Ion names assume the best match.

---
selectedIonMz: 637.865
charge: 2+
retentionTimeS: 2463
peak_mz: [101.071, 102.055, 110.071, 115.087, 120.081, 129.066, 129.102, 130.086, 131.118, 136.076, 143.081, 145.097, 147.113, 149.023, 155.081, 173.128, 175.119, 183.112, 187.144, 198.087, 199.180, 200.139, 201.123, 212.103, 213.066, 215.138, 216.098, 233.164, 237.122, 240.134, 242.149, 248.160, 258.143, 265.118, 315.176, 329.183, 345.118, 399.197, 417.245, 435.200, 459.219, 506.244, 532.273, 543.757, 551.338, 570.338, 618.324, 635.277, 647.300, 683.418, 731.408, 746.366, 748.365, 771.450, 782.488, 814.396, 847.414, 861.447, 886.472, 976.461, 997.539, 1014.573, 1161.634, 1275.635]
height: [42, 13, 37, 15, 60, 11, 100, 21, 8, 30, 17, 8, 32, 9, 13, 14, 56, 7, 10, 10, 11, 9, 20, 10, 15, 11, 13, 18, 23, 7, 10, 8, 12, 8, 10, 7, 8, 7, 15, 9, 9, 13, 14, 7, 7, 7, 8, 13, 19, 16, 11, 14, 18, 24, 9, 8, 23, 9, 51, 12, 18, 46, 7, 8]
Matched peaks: 120.081 (imm F), 175.119 (y1+), 886.472 (y7+), 1014.573 (y8+), 101.071 (imm Q), 771.450 (y6+), 233.164 (a2+), 997.539 (y8-NH3+), 618.324 (b5+), 1161.634 (y9+)
Match: IFKDNQQIIR
Probability correct: 0.99
Not ruled out: none close
Theoretical neutral mass: 1273.7143 Da
Taxon: Schistosoma mansoni
Measured neutral mass: 1273.715 Da
Residues whose order the peaks leave open: Q6-I9
Likely co-fragmented peptide: ATQETVDDLER, 2+, precursor 638.80. Ions: 417.245 (y3+), 532.273 (y4+), 647.300 (y5+), 746.366 (y6+), 847.414 (y7+), 976.461 (y8+)

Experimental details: Taxonomy: Schistosoma mansoni. The protein sample was treated with trypsin for digestion.